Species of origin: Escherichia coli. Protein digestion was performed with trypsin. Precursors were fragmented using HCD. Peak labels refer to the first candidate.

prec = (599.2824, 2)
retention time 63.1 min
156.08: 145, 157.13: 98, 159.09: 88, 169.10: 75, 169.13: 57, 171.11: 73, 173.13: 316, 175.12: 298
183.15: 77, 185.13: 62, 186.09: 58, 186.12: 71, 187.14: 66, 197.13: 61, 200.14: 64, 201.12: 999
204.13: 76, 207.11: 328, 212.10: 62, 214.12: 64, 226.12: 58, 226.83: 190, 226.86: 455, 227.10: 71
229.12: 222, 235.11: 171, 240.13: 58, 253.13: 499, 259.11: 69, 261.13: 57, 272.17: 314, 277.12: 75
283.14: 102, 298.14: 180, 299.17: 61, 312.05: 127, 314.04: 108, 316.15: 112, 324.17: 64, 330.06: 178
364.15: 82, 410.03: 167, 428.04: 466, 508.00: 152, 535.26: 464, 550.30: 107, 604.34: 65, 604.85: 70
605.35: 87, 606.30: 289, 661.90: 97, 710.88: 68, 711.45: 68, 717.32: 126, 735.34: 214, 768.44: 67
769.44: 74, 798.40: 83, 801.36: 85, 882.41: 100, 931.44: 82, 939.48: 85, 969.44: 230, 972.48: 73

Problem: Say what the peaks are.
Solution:
y1 +H 156.08
y2 +P 253.13
y3 +A 324.17
y5 +PN 535.26
y6 +A 606.30
y7 +E 735.34
y8 +F 882.41
y9 +S 969.44
b2 +DI 229.12
b3 +S 316.15
b3-18 298.14
a2 201.12
APN internal 283.14
SFE internal 364.15

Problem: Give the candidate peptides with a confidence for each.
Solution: DISFEAPNAPH
Match confidence: confident, 99%

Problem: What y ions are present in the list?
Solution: y1, y2, y3, y5, y6, y7, y8 and y9.

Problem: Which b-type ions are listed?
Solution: b2 and b3.

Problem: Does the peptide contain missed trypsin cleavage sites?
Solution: Zero missed sites.

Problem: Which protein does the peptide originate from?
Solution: Protein-export protein SecB (secB, P0AG88), residues 20 to 30.